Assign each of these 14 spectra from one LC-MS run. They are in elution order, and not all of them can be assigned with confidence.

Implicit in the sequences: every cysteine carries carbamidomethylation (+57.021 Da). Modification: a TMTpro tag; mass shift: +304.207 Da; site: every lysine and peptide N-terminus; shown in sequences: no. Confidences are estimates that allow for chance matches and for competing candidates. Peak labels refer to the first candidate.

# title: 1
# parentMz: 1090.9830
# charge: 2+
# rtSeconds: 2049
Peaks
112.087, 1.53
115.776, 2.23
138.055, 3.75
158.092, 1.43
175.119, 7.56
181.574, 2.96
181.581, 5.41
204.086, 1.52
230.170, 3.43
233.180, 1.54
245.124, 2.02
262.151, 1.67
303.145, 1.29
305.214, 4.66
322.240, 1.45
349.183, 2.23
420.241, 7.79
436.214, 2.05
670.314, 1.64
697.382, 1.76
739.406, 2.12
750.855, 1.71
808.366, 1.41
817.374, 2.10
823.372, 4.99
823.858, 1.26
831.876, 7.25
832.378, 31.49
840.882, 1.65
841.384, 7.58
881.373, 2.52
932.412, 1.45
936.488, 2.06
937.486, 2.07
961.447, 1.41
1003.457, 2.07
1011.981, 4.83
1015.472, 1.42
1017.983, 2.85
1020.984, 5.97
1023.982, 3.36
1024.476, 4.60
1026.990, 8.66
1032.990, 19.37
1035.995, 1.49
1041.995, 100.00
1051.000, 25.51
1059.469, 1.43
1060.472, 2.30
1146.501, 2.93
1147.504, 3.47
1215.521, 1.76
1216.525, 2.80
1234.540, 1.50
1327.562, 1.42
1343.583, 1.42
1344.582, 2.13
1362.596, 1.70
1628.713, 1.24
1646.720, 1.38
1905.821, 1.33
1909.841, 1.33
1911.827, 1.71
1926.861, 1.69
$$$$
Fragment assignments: y1 +R (175.119), y2 +S (262.151), y3 +S (349.183), y4 +S (436.214), y6 +SF (670.314), y11 (1059.469), y12 +S (1146.501), b1 +D (420.241), b3 +YR (739.406), y1-NH3 (158.092), y2-NH3 (245.124), y13-H3PO4 (1215.521), y14-H3PO4 (1343.583), y16-H3PO4^2+ (831.876), b5-H3PO4 (936.488), immonium R-NH3 (112.087), cleaved tag (305.214), y16-H3PO4^2+ 13C (832.378), b5-H3PO4 13C (937.486), y11 13C (1060.472), y12 13C (1147.504), y13-H3PO4 13C (1216.525), y14-H3PO4 13C (1344.582)
Potential peptides:
* DYRQS[Phospho]SGASSSSFSSSR picked at isotope +1	good
Modified residues: phosphorylation on S5
Monoisotopic mass: 2178.9504 Da
Residues whose order the peaks leave open: Y2-R3, Q4-S5, G7-S11, S12-F13

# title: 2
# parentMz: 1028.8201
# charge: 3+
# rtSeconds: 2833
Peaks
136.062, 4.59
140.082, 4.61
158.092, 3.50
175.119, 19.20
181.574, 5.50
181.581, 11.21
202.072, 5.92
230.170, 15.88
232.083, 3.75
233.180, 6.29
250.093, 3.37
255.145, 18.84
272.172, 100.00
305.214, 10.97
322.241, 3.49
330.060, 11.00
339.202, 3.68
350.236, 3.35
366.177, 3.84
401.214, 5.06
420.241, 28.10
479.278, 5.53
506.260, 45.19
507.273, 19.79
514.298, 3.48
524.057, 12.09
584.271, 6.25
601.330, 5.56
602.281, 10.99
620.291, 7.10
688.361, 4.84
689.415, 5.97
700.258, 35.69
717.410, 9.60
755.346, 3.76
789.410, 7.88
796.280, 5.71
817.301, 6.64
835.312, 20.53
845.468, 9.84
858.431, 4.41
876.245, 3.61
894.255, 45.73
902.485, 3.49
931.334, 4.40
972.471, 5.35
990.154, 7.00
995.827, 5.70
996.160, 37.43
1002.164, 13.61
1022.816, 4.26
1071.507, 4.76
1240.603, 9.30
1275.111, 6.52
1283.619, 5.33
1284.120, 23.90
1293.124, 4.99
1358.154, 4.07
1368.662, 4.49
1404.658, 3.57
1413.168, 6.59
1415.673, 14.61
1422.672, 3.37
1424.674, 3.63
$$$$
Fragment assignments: y1 +R (175.119), y2 +P (272.172), y3 +E (401.214), y4 +I (514.298), y5 +S (601.330), y6 +S (688.361), y7 +T (789.410), b1 +D (420.241), b2 +S (507.273), b4 +PL (717.410), b5 +Q (845.468), b6 +G (902.485), y1-NH3 (158.092), y2-NH3 (255.145), y8-H3PO4 (858.431), y9-H3PO4 (972.471), y25-H3PO4^2+ (1283.619), b23-H3PO4^2+ (1293.124), a2 (479.278), a4 (689.415), precursor-H3PO4^3+ (995.827), precursor-NH3^3+ (1022.816), internal PLQ (339.202), cleaved tag (305.214), precursor-H3PO4^3+ 13C (996.160), y25-H3PO4^2+ 13C (1284.120)
Potential peptides:
* DSPLQGGGQQNSQAGQRNS[Phospho]TSSIEPR picked at isotope +1	good
Modified residues: phosphorylation on S19
Monoisotopic mass: 3082.4390 Da
Residues whose order the peaks leave open: P3-L4, G7-S19

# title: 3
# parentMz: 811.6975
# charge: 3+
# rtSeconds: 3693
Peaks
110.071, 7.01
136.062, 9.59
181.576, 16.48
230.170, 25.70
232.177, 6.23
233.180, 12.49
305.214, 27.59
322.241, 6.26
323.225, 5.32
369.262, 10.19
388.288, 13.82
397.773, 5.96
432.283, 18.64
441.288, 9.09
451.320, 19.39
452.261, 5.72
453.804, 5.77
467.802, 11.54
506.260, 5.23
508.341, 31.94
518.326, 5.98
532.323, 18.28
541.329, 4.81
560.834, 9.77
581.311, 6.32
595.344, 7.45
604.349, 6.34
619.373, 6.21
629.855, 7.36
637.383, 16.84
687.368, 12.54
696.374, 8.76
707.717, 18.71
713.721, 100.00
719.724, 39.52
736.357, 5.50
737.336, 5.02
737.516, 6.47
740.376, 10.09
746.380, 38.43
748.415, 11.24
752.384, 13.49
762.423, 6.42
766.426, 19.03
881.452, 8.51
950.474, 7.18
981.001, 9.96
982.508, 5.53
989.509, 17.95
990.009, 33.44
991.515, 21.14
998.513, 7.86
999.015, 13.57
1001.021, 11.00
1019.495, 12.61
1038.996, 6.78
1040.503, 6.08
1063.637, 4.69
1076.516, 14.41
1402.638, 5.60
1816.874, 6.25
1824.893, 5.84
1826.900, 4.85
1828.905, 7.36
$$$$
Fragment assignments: y1 +K (451.320), y2 +G (508.341), y3 +E (637.383), y4 +E (766.426), y5 +D (881.452), b1 +K (737.516), b1^2+ (369.262), b2^2+ +G (397.773), b5^2+ +S[Phospho]AE (581.311), y3-H2O (619.373), y4-H2O (748.415), y6-H3PO4 (950.474), b3-H3PO4^2+ (432.283), b4-H3PO4^2+ (467.802), b5-H3PO4 (1063.637), b5-H3PO4^2+ (532.323), b6-H3PO4^2+ (560.834), cleaved tag (305.214)
Potential peptides:
* KGS[Phospho]AEGS[Phospho]S[Phospho]DEEGK	firm
Modified residues: phosphorylation on S3, phosphorylation on S7 and phosphorylation on S8
Monoisotopic mass: 2432.0732 Da
Error: -1.1 ppm
Residues whose order the peaks leave open: S3-E5, G6-S8

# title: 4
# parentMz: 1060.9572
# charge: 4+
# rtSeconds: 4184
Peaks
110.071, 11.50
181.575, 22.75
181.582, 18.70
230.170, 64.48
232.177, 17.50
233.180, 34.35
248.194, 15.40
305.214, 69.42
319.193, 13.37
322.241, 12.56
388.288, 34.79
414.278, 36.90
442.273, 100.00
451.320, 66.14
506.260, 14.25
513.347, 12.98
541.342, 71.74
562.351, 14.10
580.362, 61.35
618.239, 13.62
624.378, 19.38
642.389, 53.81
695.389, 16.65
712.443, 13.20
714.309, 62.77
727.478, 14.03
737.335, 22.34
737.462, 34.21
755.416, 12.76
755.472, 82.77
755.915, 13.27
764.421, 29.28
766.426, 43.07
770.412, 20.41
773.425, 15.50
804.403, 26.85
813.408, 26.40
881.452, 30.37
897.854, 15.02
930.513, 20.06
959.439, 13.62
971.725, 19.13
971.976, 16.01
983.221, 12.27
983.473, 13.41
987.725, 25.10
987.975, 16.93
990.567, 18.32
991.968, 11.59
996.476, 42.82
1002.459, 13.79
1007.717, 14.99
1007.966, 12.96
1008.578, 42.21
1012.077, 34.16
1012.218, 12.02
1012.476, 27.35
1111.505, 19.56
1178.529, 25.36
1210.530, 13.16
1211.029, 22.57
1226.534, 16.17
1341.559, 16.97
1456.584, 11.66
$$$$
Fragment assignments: y1 +K (451.320), y2 +E (580.362), y3 +D (695.389), y4 +A (766.426), y5 +D (881.452), y6 +D (996.476), y7 +D (1111.505), y8 +D (1226.534), y9 +D (1341.559), y10 +D (1456.584), y12^2+ +KD (1002.459), y16^2+ (1210.530), b1 +H (442.273), b2 +V (541.342), b3 +T (642.389), b4 +L (755.472), y2-H2O (562.351), y16-CH4SO^2+ (1178.529), b3-H2O (624.378), b4-H2O (737.462), b7-H3PO4 (1008.578), a1 (414.278), a2 (513.347), a4 (727.478), immonium H (110.071), cleaved tag (305.214), y16^2+ 13C (1211.029)
Potential peptides:
* HVTLPSS[Phospho]PRS[Phospho]NT[Phospho]PM[Oxidation]GDKDDDDDDDADEK	fair
* HVTLPS[Phospho]S[Phospho]PRSNT[Phospho]PM[Oxidation]GDKDDDDDDDADEK	speculative
* HVTLPS[Phospho]SPRS[Phospho]NT[Phospho]PM[Oxidation]GDKDDDDDDDADEK	speculative

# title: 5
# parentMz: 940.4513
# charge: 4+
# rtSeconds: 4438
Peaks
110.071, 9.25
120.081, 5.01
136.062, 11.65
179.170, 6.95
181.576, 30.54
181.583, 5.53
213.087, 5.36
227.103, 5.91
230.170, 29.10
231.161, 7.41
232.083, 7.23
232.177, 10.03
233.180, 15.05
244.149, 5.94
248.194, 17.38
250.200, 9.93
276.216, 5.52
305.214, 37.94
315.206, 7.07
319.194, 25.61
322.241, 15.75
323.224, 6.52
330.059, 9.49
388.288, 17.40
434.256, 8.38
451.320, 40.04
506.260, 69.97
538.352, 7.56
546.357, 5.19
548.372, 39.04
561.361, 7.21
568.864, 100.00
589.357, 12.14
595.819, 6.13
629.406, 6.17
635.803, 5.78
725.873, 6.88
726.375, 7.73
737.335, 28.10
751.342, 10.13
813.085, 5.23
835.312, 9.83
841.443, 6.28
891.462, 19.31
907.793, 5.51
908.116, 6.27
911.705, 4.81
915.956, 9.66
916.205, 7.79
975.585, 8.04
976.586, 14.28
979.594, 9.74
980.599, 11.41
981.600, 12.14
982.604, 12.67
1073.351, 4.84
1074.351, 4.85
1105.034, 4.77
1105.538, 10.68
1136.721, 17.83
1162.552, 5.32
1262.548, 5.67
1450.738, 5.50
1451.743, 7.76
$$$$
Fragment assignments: y1 +K (451.320), y2 +P (548.372), y7 (1136.721), y7^2+ (568.864), y16^2+ (1105.034), b1^2+ +R (231.161), b3-H3PO4 (629.406), b3-H3PO4^2+ (315.206), b10-H3PO4 (1450.738), b10-H3PO4^2+ (725.873), internal PRVVH (589.357), immonium H (110.071), immonium F (120.081), cleaved tag (305.214), b10-H3PO4^2+ 13C (726.375), y16^2+ 13C (1105.538), b10-H3PO4 13C (1451.743)
Potential peptides:
* RVS[Phospho]VCAETFNPDEEEEDNDPRVVHPK picked at isotope +2	tentative

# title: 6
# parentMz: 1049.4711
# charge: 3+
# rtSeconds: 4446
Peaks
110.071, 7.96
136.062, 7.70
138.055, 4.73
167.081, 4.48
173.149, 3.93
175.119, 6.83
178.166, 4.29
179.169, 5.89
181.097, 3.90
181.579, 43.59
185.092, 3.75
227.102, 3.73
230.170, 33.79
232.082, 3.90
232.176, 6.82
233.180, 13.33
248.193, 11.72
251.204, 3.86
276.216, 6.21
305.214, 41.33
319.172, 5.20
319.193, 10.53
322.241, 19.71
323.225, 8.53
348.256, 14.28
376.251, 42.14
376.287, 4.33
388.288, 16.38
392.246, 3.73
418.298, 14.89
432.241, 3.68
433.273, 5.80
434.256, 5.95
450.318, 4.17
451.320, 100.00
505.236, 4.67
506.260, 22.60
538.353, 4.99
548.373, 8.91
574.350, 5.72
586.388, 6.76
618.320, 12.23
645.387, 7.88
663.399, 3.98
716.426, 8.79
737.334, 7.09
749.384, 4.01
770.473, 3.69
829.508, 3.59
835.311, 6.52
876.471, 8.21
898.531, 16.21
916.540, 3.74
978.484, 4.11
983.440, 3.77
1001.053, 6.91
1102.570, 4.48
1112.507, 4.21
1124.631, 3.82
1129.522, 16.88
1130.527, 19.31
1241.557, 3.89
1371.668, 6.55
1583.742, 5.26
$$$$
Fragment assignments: y1 +R (175.119), y3 +SG (319.172), y5 +GE (505.236), y6 +L (618.320), y11 (1129.522), b1 +A (376.251), a1 (348.256), cleaved tag (305.214), y11 13C (1130.527)
Potential peptides:
* AKS[Phospho]TCS[Phospho]CPDLQPNGQDLGESGR picked at isotope +1	tentative
* AKST[Phospho]CS[Phospho]CPDLQPNGQDLGESGR picked at isotope +1	speculative
* AKS[Phospho]T[Phospho]CSCPDLQPNGQDLGESGR picked at isotope +1	speculative

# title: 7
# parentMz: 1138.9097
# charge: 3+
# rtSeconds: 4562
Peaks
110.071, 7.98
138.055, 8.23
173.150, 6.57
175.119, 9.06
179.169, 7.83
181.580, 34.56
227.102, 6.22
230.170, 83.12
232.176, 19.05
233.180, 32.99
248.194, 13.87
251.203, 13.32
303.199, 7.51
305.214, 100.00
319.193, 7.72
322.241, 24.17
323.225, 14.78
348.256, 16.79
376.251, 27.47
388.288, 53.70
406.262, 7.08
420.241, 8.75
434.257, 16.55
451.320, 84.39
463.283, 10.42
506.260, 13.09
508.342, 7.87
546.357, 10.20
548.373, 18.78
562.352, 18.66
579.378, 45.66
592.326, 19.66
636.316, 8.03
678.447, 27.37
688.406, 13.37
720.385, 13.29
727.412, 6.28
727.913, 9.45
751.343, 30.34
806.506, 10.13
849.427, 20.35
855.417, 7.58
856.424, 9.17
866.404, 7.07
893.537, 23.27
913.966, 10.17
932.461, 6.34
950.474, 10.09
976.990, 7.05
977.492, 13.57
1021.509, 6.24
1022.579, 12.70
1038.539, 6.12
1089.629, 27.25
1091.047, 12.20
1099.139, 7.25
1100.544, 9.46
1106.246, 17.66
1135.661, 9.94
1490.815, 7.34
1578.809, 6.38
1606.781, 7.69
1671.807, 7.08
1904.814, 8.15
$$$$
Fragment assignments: y1 +K (451.320), y2 +Q (579.378), y3 +V (678.447), y4 +Q (806.506), y5 +S (893.537), y6 +E (1022.579), y7 +L (1135.661), b1 +A (376.251), b2 +S (463.283), b3 +E (592.326), b4 +Q (720.385), b5 +E (849.427), b6 +T (950.474), b7 +A (1021.509), b8^2+ +K (727.412), b11^2+ +EED (913.966), y2-NH3 (562.352), b6-H2O (932.461), b13-H3PO4^2+ (976.990), b15-H3PO4^2+ (1091.047), a1 (348.256), cleaved tag (305.214), b8^2+ 13C (727.913), b13-H3PO4^2+ 13C (977.492)
Potential peptides:
* ASEQETAKEEDGS[Phospho]VELESQVQK picked at isotope +1	firm
Modified residues: phosphorylation on S13
Monoisotopic mass: 3412.7068 Da
Residues whose order the peaks leave open: E9-D11, G12-E15

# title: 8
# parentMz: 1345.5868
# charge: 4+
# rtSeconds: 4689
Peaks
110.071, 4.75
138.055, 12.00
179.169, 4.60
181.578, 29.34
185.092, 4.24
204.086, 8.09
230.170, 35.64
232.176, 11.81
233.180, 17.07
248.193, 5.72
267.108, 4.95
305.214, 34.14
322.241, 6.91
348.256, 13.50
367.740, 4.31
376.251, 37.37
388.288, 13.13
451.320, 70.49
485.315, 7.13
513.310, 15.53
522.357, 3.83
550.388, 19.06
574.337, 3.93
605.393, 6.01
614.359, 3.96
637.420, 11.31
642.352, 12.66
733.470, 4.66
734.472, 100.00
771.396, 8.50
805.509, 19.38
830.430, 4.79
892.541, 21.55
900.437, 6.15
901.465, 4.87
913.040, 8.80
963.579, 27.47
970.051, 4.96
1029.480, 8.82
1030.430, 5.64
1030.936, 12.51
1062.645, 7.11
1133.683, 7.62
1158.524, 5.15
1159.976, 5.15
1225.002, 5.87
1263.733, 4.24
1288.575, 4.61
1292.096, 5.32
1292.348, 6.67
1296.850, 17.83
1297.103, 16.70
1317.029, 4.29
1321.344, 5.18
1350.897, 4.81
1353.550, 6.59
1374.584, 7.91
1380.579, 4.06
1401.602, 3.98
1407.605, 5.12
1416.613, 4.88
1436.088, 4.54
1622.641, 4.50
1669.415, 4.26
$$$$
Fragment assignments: y1 +K (451.320), y2 +V (550.388), y3 +S (637.420), y4 +P (734.472), y4^2+ (367.740), y5 +A (805.509), y6 +S (892.541), y7 +A (963.579), y8 +V (1062.645), y9 +A (1133.683), y13^2+ (970.051), b1 +A (376.251), b2 +H (513.310), b3 +E (642.352), b4 +E (771.396), b5 +E (900.437), b6 +E (1029.480), b7 +E (1158.524), b9 +EE (1416.613), b14^2+ (1030.430), b19^2+ (1317.029), a1 (348.256), a2 (485.315), a3 (614.359), internal PS (185.092), internal HE (267.108), immonium H (110.071), cleaved tag (305.214), b14^2+ 13C (1030.936)
Potential peptides:
* AHEEEEEEEEENRDEEEGEAT[Phospho]T[Phospho]EEDDKEEAVASAPSVK picked at isotope +2	good
Modified residues: phosphorylation on T21 and phosphorylation on T22
Monoisotopic mass: 5376.3185 Da
Residues whose order the peaks leave open: E10-D14, E15-E19, A20-D25, D26-E29

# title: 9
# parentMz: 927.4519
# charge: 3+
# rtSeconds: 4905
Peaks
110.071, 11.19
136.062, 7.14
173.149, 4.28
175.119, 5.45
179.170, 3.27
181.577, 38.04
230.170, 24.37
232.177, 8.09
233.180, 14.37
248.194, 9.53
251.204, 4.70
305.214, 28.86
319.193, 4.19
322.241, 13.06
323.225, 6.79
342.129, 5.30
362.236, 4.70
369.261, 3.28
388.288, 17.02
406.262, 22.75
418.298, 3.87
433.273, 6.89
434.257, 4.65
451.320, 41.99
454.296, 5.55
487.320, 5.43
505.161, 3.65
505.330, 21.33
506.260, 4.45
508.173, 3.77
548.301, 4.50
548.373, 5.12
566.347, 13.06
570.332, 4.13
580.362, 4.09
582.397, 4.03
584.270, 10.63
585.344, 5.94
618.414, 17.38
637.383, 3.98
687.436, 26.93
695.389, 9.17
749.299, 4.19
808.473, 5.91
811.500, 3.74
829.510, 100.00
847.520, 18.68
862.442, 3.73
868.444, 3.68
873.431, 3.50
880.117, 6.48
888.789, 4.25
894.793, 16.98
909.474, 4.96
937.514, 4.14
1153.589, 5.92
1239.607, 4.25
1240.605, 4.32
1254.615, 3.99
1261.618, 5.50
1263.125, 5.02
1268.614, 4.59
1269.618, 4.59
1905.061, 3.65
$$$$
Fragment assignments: y1 +K (451.320), y2 +D (566.347), y3 +E (695.389), y4 +L (808.473), y5 +E (937.514), y7 +SE (1153.589), y8 +D (1268.614), b1^2+ +K (369.261), b3-H3PO4^2+ (454.296), b5-H3PO4^2+ (585.344), cleaved tag (305.214), y8 13C (1269.618)
Potential peptides:
* KT[Phospho]SFDEN[Deamidated]DSEELEDK picked at isotope +1	fair
* KTS[Phospho]FDENDSEELEDK picked at isotope +2	speculative

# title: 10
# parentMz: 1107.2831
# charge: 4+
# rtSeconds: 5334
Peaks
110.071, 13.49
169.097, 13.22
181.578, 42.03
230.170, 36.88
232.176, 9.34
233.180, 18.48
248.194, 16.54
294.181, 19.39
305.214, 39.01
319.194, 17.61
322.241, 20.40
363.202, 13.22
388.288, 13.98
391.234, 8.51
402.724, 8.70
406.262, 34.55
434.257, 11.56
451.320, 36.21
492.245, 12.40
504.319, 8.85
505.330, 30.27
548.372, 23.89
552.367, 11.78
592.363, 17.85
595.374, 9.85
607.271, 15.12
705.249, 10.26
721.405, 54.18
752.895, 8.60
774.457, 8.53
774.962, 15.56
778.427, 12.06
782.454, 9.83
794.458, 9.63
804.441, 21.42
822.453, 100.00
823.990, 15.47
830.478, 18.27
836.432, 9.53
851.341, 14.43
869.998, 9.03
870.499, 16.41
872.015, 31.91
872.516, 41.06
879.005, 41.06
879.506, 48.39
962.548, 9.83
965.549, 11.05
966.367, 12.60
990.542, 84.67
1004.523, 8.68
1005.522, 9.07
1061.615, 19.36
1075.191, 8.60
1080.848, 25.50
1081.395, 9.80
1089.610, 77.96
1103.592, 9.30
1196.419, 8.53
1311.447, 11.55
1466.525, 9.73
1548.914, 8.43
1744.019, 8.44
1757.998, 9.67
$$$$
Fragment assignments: y1 +K (451.320), y2 +T (552.367), y11 (1548.914), y11^2+ (774.962), y13^2+ +PP (872.015), b4 (721.405), a3 (592.363), immonium H (110.071), cleaved tag (305.214), y13^2+ 13C (872.516)
Potential peptides:
* VSETPAVPPVSEDDEDDDDDAT[Phospho]PPPVIAPRPEHTK	speculative
* VSETPAVPPVS[Phospho]EDDEDDDDDATPPPVIAPRPEHTK	speculative

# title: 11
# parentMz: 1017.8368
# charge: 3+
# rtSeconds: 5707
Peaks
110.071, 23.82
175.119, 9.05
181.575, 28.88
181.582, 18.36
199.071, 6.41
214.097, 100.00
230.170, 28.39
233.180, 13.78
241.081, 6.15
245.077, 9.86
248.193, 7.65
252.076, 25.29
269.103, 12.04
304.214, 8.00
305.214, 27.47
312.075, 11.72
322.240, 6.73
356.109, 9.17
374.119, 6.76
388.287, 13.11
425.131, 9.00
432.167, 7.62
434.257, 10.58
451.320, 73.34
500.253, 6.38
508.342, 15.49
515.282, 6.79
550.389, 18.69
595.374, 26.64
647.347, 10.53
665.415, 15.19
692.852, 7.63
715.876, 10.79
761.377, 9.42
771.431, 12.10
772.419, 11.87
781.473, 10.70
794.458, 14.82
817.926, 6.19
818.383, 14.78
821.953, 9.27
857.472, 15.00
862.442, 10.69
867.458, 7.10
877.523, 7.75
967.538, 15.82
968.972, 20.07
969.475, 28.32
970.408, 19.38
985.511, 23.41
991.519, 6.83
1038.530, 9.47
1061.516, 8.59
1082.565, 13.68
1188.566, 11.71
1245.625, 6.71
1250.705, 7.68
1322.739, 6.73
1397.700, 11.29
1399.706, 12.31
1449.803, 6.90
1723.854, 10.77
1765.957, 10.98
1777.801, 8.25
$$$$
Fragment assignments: y1 +K (451.320), y2^2+ +R (304.214), y9 (1250.705), y11 +QA (1449.803), b1 +E (434.257), b5-H3PO4 (818.383), b8-H3PO4 (1188.566), cleaved tag (305.214)
Potential peptides:
* EEGS[Phospho]ELEQPFAQATSSVGPDRK picked at isotope +1	good
Modified residues: phosphorylation on S4
Monoisotopic mass: 3049.4891 Da
Residues whose order the peaks leave open: E2-A11, Q12-A13, T14-D20

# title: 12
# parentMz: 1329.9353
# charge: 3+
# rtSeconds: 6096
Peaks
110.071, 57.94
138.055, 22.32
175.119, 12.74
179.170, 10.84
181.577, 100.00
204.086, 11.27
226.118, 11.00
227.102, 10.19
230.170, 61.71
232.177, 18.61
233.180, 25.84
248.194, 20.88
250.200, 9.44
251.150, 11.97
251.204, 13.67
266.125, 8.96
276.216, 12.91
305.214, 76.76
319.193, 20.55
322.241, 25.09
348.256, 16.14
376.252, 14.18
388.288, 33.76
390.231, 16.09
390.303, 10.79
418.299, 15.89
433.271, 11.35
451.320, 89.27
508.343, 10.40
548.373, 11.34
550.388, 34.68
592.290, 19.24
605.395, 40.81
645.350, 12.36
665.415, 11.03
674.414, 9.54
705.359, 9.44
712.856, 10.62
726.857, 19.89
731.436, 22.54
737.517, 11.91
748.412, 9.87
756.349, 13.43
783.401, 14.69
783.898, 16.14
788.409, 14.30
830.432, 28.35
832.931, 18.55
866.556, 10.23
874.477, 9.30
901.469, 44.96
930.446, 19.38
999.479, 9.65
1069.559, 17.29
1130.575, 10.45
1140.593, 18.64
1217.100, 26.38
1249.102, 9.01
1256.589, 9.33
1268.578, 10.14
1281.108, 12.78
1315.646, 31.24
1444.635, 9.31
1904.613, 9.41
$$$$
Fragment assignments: y1 +K (451.320), y2 +G (508.343), y3 +P (605.395), b4 (645.350), b7 +GGA (830.432), b8 +A (901.469), b10 +PA (1069.559), b11 +A (1140.593), y4-H3PO4 (674.414), y5-H3PO4 (731.436), internal GPA (226.118), immonium H (110.071), cleaved tag (305.214)
Potential peptides:
* GGPEGGAAPAAPCAAGSGPADTEM[Oxidation]EEVFDHGS[Phospho]PGK picked at isotope +2	good
Modified residues: oxidation on M24 and phosphorylation on S32
Monoisotopic mass: 3984.7793 Da
Residues whose order the peaks leave open: G1-E4, G5-A7, P9-A10, P12-S32

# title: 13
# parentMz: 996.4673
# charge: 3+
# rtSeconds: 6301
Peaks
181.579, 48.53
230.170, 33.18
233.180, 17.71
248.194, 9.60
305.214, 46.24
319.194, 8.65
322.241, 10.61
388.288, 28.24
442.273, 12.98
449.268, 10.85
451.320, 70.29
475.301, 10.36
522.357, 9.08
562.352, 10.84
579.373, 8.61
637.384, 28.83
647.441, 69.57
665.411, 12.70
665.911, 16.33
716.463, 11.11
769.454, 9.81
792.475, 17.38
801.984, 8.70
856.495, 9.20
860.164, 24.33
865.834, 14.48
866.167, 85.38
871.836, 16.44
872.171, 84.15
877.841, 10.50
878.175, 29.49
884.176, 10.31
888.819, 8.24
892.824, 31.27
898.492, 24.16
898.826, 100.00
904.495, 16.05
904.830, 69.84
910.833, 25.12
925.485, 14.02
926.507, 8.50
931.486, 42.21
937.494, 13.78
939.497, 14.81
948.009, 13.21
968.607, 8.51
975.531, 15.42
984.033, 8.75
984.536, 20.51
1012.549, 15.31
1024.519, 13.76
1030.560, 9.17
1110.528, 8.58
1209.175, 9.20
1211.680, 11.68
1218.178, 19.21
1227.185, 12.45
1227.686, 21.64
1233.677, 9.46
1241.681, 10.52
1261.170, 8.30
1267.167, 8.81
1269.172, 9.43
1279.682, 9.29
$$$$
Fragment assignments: y1 +K (451.320), y3 +PV (647.441), b2 +GS (449.268), b3 +L (562.352), y4-H3PO4 (716.463), y8-H3PO4^2+ (579.373), y12-H3PO4^2+ (792.475), cleaved tag (305.214)
Potential peptides:
* GSLS[Phospho]RSS[Phospho]S[Phospho]PVTELTARS[Phospho]PVK	speculative
* GSLS[Phospho]RS[Phospho]SS[Phospho]PVTELTARS[Phospho]PVK	speculative
* GSLSRS[Phospho]S[Phospho]S[Phospho]PVTELTARS[Phospho]PVK	speculative

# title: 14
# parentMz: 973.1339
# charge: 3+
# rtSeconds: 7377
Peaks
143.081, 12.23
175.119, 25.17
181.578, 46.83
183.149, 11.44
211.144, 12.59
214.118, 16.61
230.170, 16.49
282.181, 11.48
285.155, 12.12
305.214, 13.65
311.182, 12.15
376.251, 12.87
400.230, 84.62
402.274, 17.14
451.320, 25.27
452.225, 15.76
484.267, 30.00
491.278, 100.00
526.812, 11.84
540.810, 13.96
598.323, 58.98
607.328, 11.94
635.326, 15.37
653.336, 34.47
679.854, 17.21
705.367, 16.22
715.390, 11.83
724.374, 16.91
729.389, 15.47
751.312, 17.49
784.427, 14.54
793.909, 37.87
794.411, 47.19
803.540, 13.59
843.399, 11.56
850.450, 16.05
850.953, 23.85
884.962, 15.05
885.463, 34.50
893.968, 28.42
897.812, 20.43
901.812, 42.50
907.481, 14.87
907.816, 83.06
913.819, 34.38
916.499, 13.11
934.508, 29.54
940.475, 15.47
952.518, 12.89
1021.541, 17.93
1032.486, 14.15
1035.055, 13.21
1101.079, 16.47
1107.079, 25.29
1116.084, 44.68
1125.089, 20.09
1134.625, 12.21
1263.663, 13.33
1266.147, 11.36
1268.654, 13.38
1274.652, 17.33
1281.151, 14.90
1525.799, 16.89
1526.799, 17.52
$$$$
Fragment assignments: y1 +R (175.119), y3 +PQ (400.230), y6 +PSS[Phospho] (751.312), y9 +PLA (1032.486), b1 +A (376.251), b2 +D (491.278), y6-H3PO4 (653.336), y7-H3PO4 (724.374), y9-H3PO4 (934.508), y10-H3PO4 (1021.541), y11-H3PO4 (1134.625), y12-H3PO4 (1263.663), y14-H3PO4 (1525.799), b5-NH3 (784.427), b7-H3PO4^2+ (484.267), b8-H3PO4^2+ (540.810), b9-H3PO4^2+ (598.323), b10-H3PO4^2+ (679.854), b11-H3PO4^2+ (729.389), b12-H3PO4^2+ (793.909), b13-H3PO4^2+ (850.450), b14-H3PO4^2+ (893.968), internal PL-CO (183.149), internal PL (211.144), internal PLA (282.181), internal GPR (311.182), cleaved tag (305.214), b12-H3PO4^2+ 13C (794.411), b13-H3PO4^2+ 13C (850.953), y14-H3PO4 13C (1526.799)
Potential peptides:
* ADGPRPS[Phospho]LDYVELSPLAPSS[Phospho]PQR picked at isotope +1	good
Modified residues: phosphorylation on S7 and phosphorylation on S20
Monoisotopic mass: 2915.3792 Da
Residues whose order the peaks leave open: G3-S14, P15-A17, P18-S20, P21-Q22

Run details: The sample comes from Mus musculus. Cells lysed in urea buffer, reduced, alkylated, digested with LysC and trypsin, TMTpro 16-plex labelled and pooled. Phosphopeptides enriched by sequential metal oxide affinity chromatography (SMOAC), basic reversed-phase fractionated, analysed on an Orbitrap Eclipse with HCD MS2 or SPS MS3. Conditions of this sample: material: bone marrow-derived macrophages. Digestion of the proteins employed trypsin. Instrument: Orbitrap Eclipse; fragmentation: HCD.